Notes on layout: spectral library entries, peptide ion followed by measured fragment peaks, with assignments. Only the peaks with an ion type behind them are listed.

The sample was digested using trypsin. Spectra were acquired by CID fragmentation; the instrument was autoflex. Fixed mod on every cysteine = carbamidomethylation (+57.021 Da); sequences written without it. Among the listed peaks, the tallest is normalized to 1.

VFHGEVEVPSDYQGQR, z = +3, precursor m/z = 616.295
360.20 / 0.05 = y3
384.20 / 0.03 = b3
440.22 / 0.01 = b8-H2O++
471.23 / 0.01 = y4-NH3
488.26 / 0.07 = y4
497.75 / 0.01 = b9++
541.27 / 0.01 = b10++
570.27 / 0.08 = b5
591.24 / 0.02 = internal PSDYQ
641.34 / 0.01 = a6
651.32 / 0.08 = y5
669.34 / 0.10 = b6
766.35 / 0.10 = y6
770.38 / 0.04 = a7
780.36 / 0.01 = b7-H2O
798.38 / 0.64 = b7
835.36 / 0.03 = y7-H2O
853.38 / 0.23 = y7
879.43 / 0.02 = b8-H2O
897.44 / 0.42 = b8
932.42 / 0.13 = y8-H2O
950.43 / 1.00 = y8
1049.51 / 0.04 = y9
1196.55 / 0.03 = b11
How sure: 0.99

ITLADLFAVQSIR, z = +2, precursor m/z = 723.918
271.18 / 0.07 = y2-NH3
310.21 / 0.12 = b3-H2O
328.23 / 0.06 = b3
375.23 / 0.09 = y3
496.27 / 0.11 = b5-H2O
503.29 / 0.20 = y4
514.29 / 0.21 = b5
602.36 / 0.48 = y5
609.37 / 0.06 = b6-H2O
627.38 / 0.07 = b6
673.39 / 0.54 = y6
714.91 / 0.08 = p-H2O++
756.43 / 0.07 = b7-H2O
774.44 / 0.05 = b7
820.46 / 1.00 = y7
845.47 / 0.04 = b8
926.53 / 0.07 = b9-H2O
933.54 / 0.36 = y8
1048.59 / 0.34 = y9
1072.59 / 0.05 = b10
1119.62 / 0.46 = y10
1215.66 / 0.07 = y11-NH3
1232.70 / 0.19 = y11
1333.73 / 0.12 = y12
1446.82 / 0.31 = p
How sure: 0.99